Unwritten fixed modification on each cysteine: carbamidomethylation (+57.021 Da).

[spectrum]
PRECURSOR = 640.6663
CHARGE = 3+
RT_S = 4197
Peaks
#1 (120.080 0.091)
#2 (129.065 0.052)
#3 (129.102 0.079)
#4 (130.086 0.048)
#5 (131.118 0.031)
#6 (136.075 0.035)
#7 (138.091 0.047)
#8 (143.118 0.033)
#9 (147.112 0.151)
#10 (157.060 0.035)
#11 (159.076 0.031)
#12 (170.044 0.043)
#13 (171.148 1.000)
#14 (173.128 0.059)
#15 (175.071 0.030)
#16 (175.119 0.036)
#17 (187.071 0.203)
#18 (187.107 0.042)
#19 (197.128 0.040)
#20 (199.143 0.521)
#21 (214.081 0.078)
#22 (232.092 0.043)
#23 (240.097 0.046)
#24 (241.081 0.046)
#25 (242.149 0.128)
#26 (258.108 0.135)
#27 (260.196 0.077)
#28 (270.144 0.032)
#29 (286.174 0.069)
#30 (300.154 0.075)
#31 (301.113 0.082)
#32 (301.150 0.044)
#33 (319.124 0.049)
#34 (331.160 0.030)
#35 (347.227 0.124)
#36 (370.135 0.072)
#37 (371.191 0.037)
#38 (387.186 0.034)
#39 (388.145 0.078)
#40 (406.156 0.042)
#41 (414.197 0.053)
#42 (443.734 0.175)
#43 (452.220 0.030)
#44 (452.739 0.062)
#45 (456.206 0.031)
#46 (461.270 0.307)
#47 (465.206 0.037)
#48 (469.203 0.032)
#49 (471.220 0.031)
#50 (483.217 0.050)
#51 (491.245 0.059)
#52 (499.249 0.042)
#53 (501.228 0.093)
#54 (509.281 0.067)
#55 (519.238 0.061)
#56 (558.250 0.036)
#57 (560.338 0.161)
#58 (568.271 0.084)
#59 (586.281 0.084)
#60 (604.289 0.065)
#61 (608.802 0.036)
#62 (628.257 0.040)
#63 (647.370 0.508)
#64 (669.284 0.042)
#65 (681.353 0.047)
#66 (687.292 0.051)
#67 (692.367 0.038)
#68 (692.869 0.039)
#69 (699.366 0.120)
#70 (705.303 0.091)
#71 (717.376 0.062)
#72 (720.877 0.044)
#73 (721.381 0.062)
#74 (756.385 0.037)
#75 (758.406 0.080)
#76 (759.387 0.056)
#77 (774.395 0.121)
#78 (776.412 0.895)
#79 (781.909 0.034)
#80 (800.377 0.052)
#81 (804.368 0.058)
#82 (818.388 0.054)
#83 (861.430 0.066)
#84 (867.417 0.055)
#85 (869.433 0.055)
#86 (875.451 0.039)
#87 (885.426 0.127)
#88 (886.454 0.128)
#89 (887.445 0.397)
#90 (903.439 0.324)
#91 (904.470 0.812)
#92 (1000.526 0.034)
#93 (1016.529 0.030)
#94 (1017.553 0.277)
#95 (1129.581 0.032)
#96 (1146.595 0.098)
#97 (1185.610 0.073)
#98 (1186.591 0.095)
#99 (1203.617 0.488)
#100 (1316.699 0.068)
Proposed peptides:
1) VVSSGSSIGEIQESVNSLK (very strong, 99%)
Theoretical neutral mass: 1918.9848 Da; Matched intensity: 80%; Bonds covered: 14 of 18; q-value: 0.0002; From protein: Uncharacterized protein (NVIE_016730, A0A060HR06); Position in protein: 243-261; Taxon: Nitrososphaera viennensis; Neutral mass: 1918.977 Da; Residues whose order the peaks leave open: S4-S7
Ions assigned: 171.148 a2, 776.412 y7, 904.470 y8, 199.143 b2, 647.370 y6, 1203.617 y11, 887.445 y8-17, 903.439 b10, 461.270 y4, 1017.553 y9, 187.071 GE internal, 443.734 y8-18(2+), 560.338 y5, 147.112 y1, 258.108 QE internal, 242.149 IQ internal, 886.454 y8-18, 885.426 b10-18, 347.227 y3, 774.395 b9, 699.366 b8-18, 1146.595 y10, 1186.591 y11-17, 586.281 b7-18, 758.406 y7-18, 129.102 y1-18, 214.081 SSG-18 internal, 260.196 y2, 300.154 IGE internal, 1185.610 y11-18, 286.174 b3, 1316.699 y12, 509.281 y9(2+), 861.430 y17(2+), 604.289 b7, 717.376 b8, 452.739 y8(2+), 759.387 y7-17, 319.124 SSGS internal, 130.086 y1-17, 240.097 QE-18 internal, 301.150 SVN internal, 232.092 SSG internal, 499.249 b6-18, 187.107 VS internal, 756.385 b9-18, 371.191 EIQ internal, 157.060 SS-18 internal, 387.186 SIGE internal, 1000.526 y9-17, 159.076 GE-28 internal, 331.160 VSSG internal, 1016.529 b11, 175.071 SS internal

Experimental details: Derived from Nitrososphaera viennensis EN76. Experimental condition: strain: EN76; material: membrane protein complex (ammonia monooxygenase band); treatment: DSSO cross-linking; medium: freshwater medium with ammonium chloride and pyruvate, continuous culture; extract: DDM membrane extract, BN-PAGE band 7. Proteins were digested with trypsin. Peptides were fragmented with HCD and the spectra were recorded on Q Exactive HF.